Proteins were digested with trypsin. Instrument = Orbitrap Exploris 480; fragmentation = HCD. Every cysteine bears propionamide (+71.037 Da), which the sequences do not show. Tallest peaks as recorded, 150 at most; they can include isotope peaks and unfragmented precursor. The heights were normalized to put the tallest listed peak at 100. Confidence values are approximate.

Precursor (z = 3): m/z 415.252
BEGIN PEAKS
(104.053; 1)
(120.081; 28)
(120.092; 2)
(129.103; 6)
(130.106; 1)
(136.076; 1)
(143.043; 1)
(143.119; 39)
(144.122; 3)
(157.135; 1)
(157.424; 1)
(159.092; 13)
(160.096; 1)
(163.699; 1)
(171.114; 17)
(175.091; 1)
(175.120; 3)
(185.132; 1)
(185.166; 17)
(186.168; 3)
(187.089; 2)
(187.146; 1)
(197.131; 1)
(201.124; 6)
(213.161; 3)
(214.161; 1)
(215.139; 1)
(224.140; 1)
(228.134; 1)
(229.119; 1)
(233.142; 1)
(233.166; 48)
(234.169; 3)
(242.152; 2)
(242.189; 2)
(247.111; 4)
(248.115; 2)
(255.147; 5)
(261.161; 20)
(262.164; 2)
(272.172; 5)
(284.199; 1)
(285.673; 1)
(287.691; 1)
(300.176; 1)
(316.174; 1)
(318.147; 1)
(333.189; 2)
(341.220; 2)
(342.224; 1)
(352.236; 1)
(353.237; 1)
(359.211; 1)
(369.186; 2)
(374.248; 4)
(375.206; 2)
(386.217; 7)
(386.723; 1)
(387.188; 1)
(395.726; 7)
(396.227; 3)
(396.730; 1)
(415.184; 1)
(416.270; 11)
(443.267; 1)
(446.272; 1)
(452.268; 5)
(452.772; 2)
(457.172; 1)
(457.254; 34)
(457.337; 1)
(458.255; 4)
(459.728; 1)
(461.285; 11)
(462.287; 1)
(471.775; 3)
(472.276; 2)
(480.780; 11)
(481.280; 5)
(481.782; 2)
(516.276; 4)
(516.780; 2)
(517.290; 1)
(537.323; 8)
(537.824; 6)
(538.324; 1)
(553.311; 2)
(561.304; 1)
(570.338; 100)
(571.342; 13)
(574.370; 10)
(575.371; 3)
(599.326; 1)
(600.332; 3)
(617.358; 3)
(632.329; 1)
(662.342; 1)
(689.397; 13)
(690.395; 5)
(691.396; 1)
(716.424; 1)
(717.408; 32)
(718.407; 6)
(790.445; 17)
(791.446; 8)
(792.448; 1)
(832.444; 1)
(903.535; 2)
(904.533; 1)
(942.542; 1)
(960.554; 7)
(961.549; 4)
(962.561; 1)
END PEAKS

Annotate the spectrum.
461.285 y4+; 574.370 y5+ +I; 287.691 y5++; 689.397 y6+ +D; 790.445 y7+ +T; 395.726 y7++; 903.535 y8+ +L; 452.268 y8++; 960.554 y9+ +G; 480.780 y9++; 537.323 y10++ +I; 171.114 b2+ +AV; 284.199 b3+ +I; 341.220 b4+ +G; 129.103 y1-H2O+; 386.723 y7-H2O++; 942.542 y9-H2O+; 471.775 y9-H2O++; 143.119 a2+; 387.188 internal GLTD; 130.106 y1-H2O+ isotope; 144.122 a2+ isotope; 396.227 y7++ isotope; 396.730 y7++ 2nd isotope; 452.772 y8++ isotope; 462.287 y4+ isotope; 472.276 y9-H2O++ isotope; 481.280 y9++ isotope; 481.782 y9++ 2nd isotope; 537.824 y10++ isotope; 538.324 y10++ 2nd isotope; 575.371 y5+ isotope; 690.395 y6+ isotope; 691.396 y6+ 2nd isotope; 791.446 y7+ isotope; 792.448 y7+ 2nd isotope; 904.533 y8+ isotope; 961.549 y9+ isotope; 962.561 y9+ 2nd isotope

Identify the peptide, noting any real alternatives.
AVIGLTDISARK, almost certain

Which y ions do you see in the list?
y4, y5, y6, y7, y8, y9 and y10.

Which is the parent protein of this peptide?
Uncharacterized conserved protein, DUF169 family (SAMN02745219_02339, A0A1M6IIP1, Desulfofundulus thermosubterraneus), residues 207 to 218.

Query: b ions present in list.
b2, b3 and b4.

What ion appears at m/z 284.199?
m/z: 284.199 | Ion: b3+ | Description: the first 3 residues (AVI), charge 1+